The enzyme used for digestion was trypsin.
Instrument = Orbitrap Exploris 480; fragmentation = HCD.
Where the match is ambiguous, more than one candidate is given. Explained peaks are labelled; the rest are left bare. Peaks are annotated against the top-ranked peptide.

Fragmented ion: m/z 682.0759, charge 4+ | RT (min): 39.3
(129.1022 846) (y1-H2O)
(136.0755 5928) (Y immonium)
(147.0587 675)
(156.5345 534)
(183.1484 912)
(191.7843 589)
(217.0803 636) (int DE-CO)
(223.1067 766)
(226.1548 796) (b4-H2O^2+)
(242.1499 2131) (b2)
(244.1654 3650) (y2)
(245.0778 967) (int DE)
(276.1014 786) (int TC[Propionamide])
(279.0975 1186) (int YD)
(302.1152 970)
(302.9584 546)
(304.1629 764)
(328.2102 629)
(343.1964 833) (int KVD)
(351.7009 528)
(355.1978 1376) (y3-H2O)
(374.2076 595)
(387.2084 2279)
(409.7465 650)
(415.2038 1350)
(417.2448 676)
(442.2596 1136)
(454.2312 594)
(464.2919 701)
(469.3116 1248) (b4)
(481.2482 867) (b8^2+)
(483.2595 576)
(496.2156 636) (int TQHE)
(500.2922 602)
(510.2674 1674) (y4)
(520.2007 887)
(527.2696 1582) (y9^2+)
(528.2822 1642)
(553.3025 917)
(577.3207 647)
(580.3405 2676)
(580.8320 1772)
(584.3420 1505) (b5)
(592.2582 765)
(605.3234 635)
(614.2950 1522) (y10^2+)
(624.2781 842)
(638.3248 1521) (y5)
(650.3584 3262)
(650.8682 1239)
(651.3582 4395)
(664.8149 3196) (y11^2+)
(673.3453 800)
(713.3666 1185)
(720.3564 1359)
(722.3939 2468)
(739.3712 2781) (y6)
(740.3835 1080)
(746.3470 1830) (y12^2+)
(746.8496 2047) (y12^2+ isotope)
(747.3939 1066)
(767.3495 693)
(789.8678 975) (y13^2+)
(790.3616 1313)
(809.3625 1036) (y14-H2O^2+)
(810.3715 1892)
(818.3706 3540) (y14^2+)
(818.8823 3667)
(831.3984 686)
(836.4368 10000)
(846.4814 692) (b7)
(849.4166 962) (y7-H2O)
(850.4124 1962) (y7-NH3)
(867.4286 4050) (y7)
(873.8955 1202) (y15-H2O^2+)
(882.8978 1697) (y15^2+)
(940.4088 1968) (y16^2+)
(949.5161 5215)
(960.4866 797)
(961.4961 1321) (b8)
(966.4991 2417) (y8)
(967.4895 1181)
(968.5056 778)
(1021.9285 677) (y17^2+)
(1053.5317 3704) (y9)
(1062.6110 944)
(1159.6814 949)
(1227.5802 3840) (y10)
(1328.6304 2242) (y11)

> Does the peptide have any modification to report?
Yes. On the peptide: propionamide on C14.

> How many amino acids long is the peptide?
The peptide is 23 residues long.

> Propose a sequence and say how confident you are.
{"IQKVDVYDEGSYTC[Propionamide]SVQTQHEPK": 0.90}

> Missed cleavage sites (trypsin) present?
Yes; the enzyme missed 1, after K3.

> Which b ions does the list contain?
b2, b4, b5, b7 and b8.

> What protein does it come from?
Limbic system-associated membrane protein (Lsamp, Q62813), residues 98 to 120.

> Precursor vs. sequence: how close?
The deviation from the calculated m/z of 682.0748 is +1.6 ppm.